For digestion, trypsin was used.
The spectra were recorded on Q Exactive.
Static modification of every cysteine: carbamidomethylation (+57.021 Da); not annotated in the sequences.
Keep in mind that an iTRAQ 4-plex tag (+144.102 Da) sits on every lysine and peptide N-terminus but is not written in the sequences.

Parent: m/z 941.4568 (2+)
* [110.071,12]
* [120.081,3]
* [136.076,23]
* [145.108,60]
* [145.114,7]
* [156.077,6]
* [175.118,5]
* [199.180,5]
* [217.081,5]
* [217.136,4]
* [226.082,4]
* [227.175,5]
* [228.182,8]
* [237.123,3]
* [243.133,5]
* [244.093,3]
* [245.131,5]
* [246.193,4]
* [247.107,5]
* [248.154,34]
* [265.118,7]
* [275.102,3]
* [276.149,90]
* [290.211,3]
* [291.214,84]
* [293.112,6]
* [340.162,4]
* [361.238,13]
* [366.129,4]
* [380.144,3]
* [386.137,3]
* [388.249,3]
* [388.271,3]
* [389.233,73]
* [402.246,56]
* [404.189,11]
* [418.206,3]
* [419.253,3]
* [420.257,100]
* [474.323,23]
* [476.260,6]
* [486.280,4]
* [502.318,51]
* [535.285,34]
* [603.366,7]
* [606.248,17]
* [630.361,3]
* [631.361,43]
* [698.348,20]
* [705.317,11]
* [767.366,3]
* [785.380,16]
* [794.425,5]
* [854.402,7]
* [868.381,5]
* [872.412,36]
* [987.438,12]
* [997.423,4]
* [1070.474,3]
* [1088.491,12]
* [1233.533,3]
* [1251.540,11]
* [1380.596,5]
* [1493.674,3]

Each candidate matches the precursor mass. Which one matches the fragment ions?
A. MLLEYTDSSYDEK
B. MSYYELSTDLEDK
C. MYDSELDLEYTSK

Best fit: A

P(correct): 99%
Fragment matches: 291.214 y1, 420.257 y2, 535.285 y3, 698.348 y4, 785.380 y5, 872.412 y6, 987.438 y7, 1088.491 y8, 1251.540 y9, 1380.596 y10, 1493.674 y11, 276.149 b1, 389.233 b2, 502.318 b3, 631.361 b4, 794.425 b5, 402.246 y2-H2O, 767.366 y5-H2O, 854.402 y6-H2O, 1070.474 y8-H2O, 1233.533 y9-H2O, 248.154 a1, 361.238 a2, 474.323 a3, 603.366 a4, 199.180 LL-CO internal, 217.081 TD internal, 227.175 LL internal, 237.123 YT-CO internal, 243.133 LE internal, 247.107 YT-H2O internal, 265.118 YT internal, 275.102 EY-H2O internal, 293.112 EY internal, 366.129 SYD internal, 380.144 YTD internal, 136.076 imm Y, 145.108 cleaved tag